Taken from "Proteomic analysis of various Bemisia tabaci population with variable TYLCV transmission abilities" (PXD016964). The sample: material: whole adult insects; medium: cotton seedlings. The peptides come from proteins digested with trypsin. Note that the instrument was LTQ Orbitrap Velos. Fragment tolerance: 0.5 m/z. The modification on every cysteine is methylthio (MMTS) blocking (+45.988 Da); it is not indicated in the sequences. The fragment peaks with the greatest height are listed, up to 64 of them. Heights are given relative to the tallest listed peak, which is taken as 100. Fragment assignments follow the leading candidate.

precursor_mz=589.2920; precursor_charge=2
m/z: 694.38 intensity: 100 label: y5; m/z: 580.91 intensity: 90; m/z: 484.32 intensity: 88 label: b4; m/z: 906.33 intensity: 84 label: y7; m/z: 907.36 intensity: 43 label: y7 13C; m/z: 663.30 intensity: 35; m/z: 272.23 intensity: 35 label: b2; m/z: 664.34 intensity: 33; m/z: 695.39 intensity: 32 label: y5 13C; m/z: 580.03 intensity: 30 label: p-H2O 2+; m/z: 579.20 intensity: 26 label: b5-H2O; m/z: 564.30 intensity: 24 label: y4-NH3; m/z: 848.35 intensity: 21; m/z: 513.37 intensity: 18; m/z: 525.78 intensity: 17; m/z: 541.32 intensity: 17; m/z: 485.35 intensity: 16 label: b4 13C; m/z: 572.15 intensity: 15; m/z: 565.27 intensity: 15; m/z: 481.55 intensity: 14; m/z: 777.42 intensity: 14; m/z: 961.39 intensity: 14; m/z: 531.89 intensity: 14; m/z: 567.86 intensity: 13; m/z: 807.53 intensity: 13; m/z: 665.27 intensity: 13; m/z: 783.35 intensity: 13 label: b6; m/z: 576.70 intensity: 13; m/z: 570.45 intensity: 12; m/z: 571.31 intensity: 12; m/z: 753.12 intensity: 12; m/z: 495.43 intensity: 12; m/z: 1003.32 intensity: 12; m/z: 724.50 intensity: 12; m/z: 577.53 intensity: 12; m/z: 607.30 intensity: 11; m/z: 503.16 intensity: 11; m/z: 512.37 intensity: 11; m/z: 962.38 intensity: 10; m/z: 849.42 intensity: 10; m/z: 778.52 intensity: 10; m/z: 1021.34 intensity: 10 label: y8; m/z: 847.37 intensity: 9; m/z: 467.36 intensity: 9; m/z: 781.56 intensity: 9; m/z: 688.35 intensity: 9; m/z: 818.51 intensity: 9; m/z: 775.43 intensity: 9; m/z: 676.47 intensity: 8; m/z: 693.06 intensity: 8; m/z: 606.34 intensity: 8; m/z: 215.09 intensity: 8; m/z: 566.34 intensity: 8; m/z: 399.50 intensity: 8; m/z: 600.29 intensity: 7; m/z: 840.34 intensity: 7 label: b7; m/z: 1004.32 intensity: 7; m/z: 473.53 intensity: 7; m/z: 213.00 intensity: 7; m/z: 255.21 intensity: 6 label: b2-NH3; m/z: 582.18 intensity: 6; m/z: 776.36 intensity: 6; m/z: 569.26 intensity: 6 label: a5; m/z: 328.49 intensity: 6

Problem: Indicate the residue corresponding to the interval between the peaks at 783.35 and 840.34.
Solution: The step is 56.99; glycine (G) has residue mass 57.02 and matches it.

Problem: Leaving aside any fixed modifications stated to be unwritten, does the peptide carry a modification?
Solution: None.

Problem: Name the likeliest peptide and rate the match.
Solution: RDPDIWGYR - 99%

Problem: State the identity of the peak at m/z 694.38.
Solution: mz=694.38; ion=y5; description=the last 5 residues (IWGYR), charge 1+

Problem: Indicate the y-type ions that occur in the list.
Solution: y5, y7 and y8.